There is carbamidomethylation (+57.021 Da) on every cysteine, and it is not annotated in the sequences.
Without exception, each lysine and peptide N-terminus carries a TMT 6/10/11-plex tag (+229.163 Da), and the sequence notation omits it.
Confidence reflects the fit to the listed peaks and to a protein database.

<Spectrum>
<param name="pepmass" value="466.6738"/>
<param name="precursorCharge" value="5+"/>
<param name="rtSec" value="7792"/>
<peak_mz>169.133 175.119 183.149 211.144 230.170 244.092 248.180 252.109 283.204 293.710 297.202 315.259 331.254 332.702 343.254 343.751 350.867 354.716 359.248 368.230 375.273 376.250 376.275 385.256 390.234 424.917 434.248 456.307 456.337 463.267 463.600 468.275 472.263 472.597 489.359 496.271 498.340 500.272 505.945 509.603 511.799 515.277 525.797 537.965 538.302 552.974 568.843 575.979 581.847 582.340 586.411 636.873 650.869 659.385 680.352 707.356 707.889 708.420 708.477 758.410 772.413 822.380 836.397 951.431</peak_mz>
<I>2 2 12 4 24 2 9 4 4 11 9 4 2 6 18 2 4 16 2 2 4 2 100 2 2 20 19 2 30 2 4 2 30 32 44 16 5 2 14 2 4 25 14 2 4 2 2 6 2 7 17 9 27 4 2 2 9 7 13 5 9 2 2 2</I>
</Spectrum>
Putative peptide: ILHDADRIHNELSPLK
P(correct): 99%
Could also be: nothing close
Modified residues: only the fixed ones | Monoisotopic mass: 2328.3320 Da | Protein: Phosphatidylinositol 4-kinase alpha (PI4KA, P42356) | Protein positions: 417-432 | Precursor neutral mass: 2328.333 Da
Assignments: y1 at 376.28 | y2 at 489.36 | y3 at 586.41 | y3 2+ at 293.71 | b1 at 343.25 | b2 at 456.34 | b3 2+ at 297.20 | b4 at 708.42 | b4 2+ at 354.72 | b5 2+ at 390.23 | b7 2+ at 525.80 | b7 3+ at 350.87 | b8 2+ at 582.34 | b9 2+ at 650.87 | b9 3+ at 434.25 | b10 2+ at 707.89 | b10 3+ at 472.26 | b11 2+ at 772.41 | b11 3+ at 515.28 | b12 3+ at 552.97 | y1-NH3 at 359.25 | y5-NH3 2+ at 385.26 | a1 at 315.26 | precursor-NH3 5+ at 463.27 | internal-PL-CO at 183.15 | internal-PL at 211.14 | internal-NE at 244.09 | internal-HN at 252.11 | tag ion at 230.17 | b10 3+ iso1 at 472.60

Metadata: This sample is of Homo sapiens origin. Sample details: material: lung tissue; clinical group: never-smoker lung adenocarcinoma without EGFR or ALK alteration; extract: tryptic peptides, high-pH reversed-phase fraction, global proteome; fraction: 1. Digestion: trypsin. Data were collected with HCD fragmentation on Q Exactive.